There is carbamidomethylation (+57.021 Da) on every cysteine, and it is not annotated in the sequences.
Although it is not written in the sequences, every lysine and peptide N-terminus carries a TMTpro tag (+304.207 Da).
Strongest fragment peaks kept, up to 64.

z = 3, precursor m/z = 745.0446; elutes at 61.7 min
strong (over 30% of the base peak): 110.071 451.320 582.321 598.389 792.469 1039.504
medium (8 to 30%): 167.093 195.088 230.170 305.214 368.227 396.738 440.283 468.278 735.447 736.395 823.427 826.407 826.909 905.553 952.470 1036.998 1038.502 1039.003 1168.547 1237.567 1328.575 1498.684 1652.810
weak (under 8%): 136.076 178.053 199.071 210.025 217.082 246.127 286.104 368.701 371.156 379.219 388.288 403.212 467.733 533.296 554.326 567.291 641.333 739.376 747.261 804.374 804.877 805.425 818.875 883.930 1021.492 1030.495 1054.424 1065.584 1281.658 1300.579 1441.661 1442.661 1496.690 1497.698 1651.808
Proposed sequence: YNPGSESECIGHFK
Probability: 99%
Monoisotopic mass: 2232.1130 Da
Explained intensity: 82%
From protein: DnaJ heat shock protein family (Hsp40) member C13 (Dnajc13, D4AFX7)
Neutral mass: 2232.112 Da
Residues the ladder does not order: P3-G4
Assignments: 110.071: H immonium, 136.076: Y immonium, 167.093: internal GH-28, 195.088: internal GH, 199.071: internal SE-18, 217.082: internal SE, 305.214: tag ion, 368.227: y(3)^2+, 371.156: internal PGSE, 396.738: y(4)^2+, 440.283: a(1), 451.320: y(1), 468.278: b(1), 533.296: y(6)^2+, 554.326: a(2), 582.321: b(2), 598.389: y(2), 641.333: y(8)^2+, 735.447: y(3), 736.395: b(4), 739.376: prec-17^3+, 792.469: y(4), 823.427: b(5), 826.407: y(12)^2+, 826.909: y(12)^2+ isotope, 905.553: y(5), 952.470: b(6), 1021.492: b(7)-18, 1039.504: b(7), 1065.584: y(6), 1168.547: b(8), 1281.658: y(8), 1300.579: a(9), 1328.575: b(9), 1441.661: b(10), 1442.661: b(10) isotope, 1498.684: b(11), 1651.808: y(12), 1652.810: y(12) isotope

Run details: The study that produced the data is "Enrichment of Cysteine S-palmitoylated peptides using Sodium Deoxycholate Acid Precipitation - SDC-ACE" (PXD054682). Organisms in this study: Acyrthosiphon pisum and Mus musculus. Sample conditions: material: tissue membrane protein fraction (pooled TMT mix of six tissues); tmt channels: kidney, heart, brain, liver, brown adipose tissue, white adipose tissue (2 replicates each), tissue mixture; extract: SDC-ACE enriched de-palmitoylated peptides; method: TMTpro labelling, high pH RP fractionation, Orbitrap Exploris 480, HCD; fraction: high pH fraction 04. The proteins had been digested by trypsin. These are HCD spectra.